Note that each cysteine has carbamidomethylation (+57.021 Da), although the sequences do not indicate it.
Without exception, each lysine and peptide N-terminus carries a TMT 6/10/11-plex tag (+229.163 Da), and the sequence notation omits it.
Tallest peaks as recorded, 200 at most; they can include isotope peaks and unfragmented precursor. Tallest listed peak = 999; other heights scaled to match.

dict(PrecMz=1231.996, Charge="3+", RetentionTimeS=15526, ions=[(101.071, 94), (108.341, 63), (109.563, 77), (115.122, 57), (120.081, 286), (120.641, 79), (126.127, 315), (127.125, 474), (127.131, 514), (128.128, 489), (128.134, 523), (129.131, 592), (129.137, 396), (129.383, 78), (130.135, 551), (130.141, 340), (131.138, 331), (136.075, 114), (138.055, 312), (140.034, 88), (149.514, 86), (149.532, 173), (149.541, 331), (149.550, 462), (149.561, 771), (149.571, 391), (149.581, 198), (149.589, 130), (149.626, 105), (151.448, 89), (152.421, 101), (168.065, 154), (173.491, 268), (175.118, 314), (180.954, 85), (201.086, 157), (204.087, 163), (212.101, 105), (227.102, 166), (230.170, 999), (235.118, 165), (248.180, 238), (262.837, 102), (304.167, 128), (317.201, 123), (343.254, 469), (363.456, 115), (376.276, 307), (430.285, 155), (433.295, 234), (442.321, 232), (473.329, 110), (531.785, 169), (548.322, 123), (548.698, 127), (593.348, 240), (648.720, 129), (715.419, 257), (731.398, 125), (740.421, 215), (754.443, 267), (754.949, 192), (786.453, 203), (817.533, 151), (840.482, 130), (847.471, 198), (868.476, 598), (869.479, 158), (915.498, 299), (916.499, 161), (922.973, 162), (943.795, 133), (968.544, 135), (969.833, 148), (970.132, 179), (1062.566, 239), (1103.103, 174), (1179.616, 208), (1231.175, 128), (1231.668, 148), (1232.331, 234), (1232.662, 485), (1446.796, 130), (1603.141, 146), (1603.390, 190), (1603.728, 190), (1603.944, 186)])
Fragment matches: 175.118 = y1 +R, 847.471 = y7, 754.443 = y11++, 343.254 = b1 +I, 442.321 = b2 +V, 715.419 = b5 +SGE, 786.453 = b6 +A, 915.498 = b7 +E, 1062.566 = b8 +F, 304.167 = int FVG, 101.071 = immonium Q, 120.081 = immonium F, 230.170 = tag ion, 126.127 = reporter ion, 127.125 = reporter ion, 127.131 = reporter ion, 128.128 = reporter ion, 128.134 = reporter ion, 129.131 = reporter ion, 129.137 = reporter ion, 130.135 = reporter ion, 130.141 = reporter ion, 131.138 = reporter ion, 754.949 = y11++ isotope, 916.499 = b7 isotope
Leading candidate: IVSGEAEFVEVTPENLQDFVGKPVFTVER (high)
Modified residues: only the fixed ones
Protein match: Lon protease homolog, mitochondrial (LONP1, A0A8D1J7Z7)
Position in protein: 727-755
Protein's organism: Sus scrofa

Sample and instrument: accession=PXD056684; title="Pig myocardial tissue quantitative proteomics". The sample was prepared from Sus scrofa domesticus. Experimental condition: strain: Large White; material: myocardial tissue. Proteins were subjected to digestion with trypsin. The instrument in this experiment was Orbitrap Fusion; ions were fragmented by HCD.